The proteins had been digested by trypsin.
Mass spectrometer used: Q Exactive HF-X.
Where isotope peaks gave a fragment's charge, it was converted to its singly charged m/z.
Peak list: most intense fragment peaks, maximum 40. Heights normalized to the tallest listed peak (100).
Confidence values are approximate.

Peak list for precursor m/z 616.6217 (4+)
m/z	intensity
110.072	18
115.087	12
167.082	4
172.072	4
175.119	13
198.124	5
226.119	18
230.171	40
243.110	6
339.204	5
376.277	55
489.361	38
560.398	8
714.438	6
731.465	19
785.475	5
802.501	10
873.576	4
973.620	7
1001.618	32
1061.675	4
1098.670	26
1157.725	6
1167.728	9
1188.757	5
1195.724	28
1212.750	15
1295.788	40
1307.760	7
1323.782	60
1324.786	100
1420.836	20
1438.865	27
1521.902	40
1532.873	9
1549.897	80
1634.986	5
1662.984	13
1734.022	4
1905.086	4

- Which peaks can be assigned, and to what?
  376.277 [y1]; 489.361 [y2]; 560.398 [y3]; 731.465 [y5]; 802.501 [y6]; 1001.618 [b4]; 1098.670 [b5]; 1195.724 [b6]; 1323.782 [b7]; 1420.836 [b8]; 714.438 [y5-NH3]; 785.475 [y6-NH3]; 973.620 [a4]; 1167.728 [a6]; 1295.788 [a7]; 243.110 [internal ANG]; 339.204 [internal PQL]; 230.171 [tag ion]

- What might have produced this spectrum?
  1. (tmt)-RK(tmt)EEPPQPQLANGALK(tmt) (very strong)